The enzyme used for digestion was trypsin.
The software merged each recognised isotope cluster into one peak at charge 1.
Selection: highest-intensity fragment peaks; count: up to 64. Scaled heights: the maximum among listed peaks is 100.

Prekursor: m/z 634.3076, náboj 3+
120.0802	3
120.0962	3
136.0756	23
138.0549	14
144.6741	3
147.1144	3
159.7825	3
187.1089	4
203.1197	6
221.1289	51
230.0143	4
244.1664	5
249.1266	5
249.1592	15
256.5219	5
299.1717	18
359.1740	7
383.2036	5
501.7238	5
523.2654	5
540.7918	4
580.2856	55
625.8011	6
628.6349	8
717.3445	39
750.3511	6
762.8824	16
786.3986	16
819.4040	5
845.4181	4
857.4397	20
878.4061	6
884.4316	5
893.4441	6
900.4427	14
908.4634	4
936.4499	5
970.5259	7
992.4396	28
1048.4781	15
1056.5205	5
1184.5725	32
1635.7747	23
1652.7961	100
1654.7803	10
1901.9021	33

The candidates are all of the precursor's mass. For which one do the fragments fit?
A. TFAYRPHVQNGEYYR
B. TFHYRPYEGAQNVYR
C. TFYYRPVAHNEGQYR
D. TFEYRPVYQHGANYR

TFEYRPVYQHGANYR, option D.

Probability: 99%
Interpreted peaks:
  120.08 imm. F
  136.08 imm. Y
  221.13 a2
  249.13 b2
  359.17 y6^2
  523.27 y4
  580.29 y5
  628.63 precursor-17^3
  717.34 y6
  845.42 y7
  893.44 b7
  900.44 y14^2
  1056.52 b8
  1184.57 b9
  1635.77 y13-17
  1652.80 y13